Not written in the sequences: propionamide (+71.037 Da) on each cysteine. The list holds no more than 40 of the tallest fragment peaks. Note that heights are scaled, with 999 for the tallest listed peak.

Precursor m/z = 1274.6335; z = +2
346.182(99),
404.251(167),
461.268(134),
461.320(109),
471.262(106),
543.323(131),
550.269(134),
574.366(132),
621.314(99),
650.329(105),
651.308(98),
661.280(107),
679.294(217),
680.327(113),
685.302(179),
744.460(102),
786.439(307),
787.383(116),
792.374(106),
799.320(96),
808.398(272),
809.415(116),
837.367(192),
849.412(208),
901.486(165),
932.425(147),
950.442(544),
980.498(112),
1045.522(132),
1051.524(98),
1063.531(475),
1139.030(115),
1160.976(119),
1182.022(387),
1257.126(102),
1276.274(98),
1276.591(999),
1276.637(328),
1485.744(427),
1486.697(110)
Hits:
* YDLESASAILPSSAIEDPDLGSLGK 0.90
PTMs: none; Calculated mass: 2547.2592 Da; Error: -2.6 ppm; Matched intensity: 38%; From protein: Rab11 family-interacting protein 5 (RAB11FIP5, Q9BXF6); Residues: 203-227; Measured neutral mass: 2547.252 Da; Order taken from the database: Y1-A6, S7-A8, P11-D17, P18-D19, S22-K25
Assigned peaks: b9 = 950.442; b10 = 1063.531; y15 = 1485.744; y8 = 786.439; b6 = 679.294; b8 = 837.367; y4 = 404.251; b9-H2O = 932.425; y5 = 461.268; y6 = 574.366; b10-H2O = 1045.522; b6-H2O = 661.280

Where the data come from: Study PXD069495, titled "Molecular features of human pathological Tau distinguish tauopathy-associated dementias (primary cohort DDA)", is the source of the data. Species sampled: Homo sapiens. Experimental condition: material: cerebral cortex; clinical group: Alzheimer disease; extract: sarkosyl-insoluble fraction. Proteins were proteolysed with trypsin. Instrument used: timsTOF Pro.